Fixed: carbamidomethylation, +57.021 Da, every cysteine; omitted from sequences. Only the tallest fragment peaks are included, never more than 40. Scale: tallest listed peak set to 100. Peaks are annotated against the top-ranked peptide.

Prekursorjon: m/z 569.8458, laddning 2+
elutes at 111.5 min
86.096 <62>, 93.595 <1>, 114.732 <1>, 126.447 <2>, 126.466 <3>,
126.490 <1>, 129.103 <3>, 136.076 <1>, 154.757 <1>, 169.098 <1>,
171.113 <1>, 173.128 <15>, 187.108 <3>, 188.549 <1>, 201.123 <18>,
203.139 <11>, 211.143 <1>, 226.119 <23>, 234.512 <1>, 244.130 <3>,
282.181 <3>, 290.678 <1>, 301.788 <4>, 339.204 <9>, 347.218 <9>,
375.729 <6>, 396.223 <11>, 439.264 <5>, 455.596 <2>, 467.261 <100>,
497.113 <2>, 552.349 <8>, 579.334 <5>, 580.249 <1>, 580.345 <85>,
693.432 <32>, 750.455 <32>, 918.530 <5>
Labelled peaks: 86.10 = immonium L/I; 129.10 = y1-H2O; 169.10 = b2; 171.11 = internal-GL; 226.12 = b3; 339.20 = b4; 396.22 = b5; 439.26 = a6; 467.26 = b6; 552.35 = a7; 580.35 = b7; 693.43 = b8
Possible sequences:
- APGLGAIIDALK | leaning
Measured neutral mass: 1137.677 Da

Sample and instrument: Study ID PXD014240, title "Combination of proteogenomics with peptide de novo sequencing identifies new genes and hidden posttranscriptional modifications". Sample organism: Sordaria macrospora. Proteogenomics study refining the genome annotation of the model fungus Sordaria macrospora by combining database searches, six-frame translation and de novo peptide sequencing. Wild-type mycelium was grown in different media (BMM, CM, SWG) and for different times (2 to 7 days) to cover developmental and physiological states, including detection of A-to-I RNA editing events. Conditions of this sample: strain: R19027 (wild type); genotype: wild type; genome: PRJNA391581; material: mycelium; time: 7 days; medium: BMM liquid medium; method: trypsin digestion, pH 8. The digesting enzyme was trypsin.